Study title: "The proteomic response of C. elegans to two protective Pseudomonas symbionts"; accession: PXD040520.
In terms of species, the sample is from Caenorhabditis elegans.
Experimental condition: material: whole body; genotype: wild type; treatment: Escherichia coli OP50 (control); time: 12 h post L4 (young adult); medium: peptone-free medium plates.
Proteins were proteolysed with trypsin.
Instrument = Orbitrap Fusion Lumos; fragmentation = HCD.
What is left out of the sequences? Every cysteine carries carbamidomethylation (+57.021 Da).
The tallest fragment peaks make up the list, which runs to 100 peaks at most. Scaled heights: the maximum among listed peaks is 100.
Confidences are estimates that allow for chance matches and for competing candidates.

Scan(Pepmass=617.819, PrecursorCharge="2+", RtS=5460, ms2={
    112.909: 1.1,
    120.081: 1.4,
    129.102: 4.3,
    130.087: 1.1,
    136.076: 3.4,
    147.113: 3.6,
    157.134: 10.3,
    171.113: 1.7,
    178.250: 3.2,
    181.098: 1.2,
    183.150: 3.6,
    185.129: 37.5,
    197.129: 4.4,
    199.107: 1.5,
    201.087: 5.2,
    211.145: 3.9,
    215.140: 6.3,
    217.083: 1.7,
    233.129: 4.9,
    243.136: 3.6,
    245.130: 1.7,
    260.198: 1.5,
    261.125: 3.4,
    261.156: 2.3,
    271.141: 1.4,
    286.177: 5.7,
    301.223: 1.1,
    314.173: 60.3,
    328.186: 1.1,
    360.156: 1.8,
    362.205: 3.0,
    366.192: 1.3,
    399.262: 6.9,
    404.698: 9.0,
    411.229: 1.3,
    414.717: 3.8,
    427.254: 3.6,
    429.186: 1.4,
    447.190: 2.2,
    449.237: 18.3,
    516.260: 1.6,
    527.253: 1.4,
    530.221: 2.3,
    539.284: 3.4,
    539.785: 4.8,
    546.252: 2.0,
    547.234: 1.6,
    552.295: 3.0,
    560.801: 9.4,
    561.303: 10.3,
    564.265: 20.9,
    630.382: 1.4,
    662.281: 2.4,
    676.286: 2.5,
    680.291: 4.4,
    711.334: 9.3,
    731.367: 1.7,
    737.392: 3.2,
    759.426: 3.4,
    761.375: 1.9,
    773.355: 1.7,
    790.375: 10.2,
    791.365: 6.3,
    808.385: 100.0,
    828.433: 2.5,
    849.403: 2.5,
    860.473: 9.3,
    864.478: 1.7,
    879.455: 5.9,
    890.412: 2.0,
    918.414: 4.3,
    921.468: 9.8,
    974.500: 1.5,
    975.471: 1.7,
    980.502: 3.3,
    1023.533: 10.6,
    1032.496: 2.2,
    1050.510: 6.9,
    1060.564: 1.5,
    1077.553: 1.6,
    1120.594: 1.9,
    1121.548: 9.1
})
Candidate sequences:
* IAEIPFN[+0.9840]STNK | 0.99
Theoretical neutral mass: 1233.6241 Da
Order taken from the database: none
Ions assigned: 808.39 is y7+ | 314.17 is b3+ | 185.13 is b2+ | 564.27 is y5+ | 449.24 is y4+ | 157.13 is a2+ | 790.38 is y7-H2O+ | 921.47 is y8+ | 711.33 is y6+ | 1121.55 is y10+ | 404.70 is y7++ | 1050.51 is y9+ | 399.26 is a4+ | 791.37 is y7-NH3+ | 215.14 is int(EI-CO) | 286.18 is a3+ | 201.09 is int(AE) | 129.10 is y1-H2O+ | 211.15 is int(IP) | 183.15 is int(IP-CO) | 243.14 is int(EI) | 427.25 is b4+ | 147.11 is y1+ | 362.21 is y3+ | 662.28 is int(PFN[+0.9840]STN) | 261.16 is y2+ | 1032.50 is y9-H2O+ | 447.19 is int(PFN[+0.9840]S) | 546.25 is y5-H2O+ | 360.16 is int(PFN[+0.9840]) | 245.13 is int(PF) | 547.23 is y5-NH3+ | 974.50 is b9+ | 120.08 is immonium F | 130.09 is y1-NH3+